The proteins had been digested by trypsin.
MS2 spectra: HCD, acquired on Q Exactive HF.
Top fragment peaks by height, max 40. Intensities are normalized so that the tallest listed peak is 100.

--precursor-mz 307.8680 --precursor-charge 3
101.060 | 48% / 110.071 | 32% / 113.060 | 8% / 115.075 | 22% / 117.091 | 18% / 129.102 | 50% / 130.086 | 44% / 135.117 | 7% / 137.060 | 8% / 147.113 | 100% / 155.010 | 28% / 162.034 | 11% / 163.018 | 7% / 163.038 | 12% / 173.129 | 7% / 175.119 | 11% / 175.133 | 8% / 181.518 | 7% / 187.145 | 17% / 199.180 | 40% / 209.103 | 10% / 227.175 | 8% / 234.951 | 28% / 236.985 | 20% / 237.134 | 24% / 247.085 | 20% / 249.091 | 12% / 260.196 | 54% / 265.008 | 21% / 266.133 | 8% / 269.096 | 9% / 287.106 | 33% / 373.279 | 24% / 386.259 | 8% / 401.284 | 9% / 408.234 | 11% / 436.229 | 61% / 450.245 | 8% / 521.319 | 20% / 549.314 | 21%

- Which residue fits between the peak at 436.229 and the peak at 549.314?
  Spacing 113.085 -> leucine or isoleucine (L/I), residue mass 113.084.

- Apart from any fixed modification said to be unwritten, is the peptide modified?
  None.

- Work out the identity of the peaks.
  147.113: y1 +K, 260.196: y2 +I, 373.279: y3 +I, 187.145: y3++, 237.134: b2 +VH, 436.229: b5 +AAG, 549.314: b6 +L, 129.102: y1-H2O, 130.086: y1-NH3, 408.234: a5, 521.319: a6, 199.180: internal LI-CO, 209.103: internal HA, 227.175: internal LI, 110.071: imm. H

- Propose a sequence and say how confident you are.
  1. VHAAGLIIK (confident)

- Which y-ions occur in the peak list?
  y1, y2 and y3.

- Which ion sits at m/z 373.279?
  Ion: y3. m/z: 373.279. Corresponds to the last 3 residues (IIK), charge 1+.

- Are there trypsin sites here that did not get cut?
  No.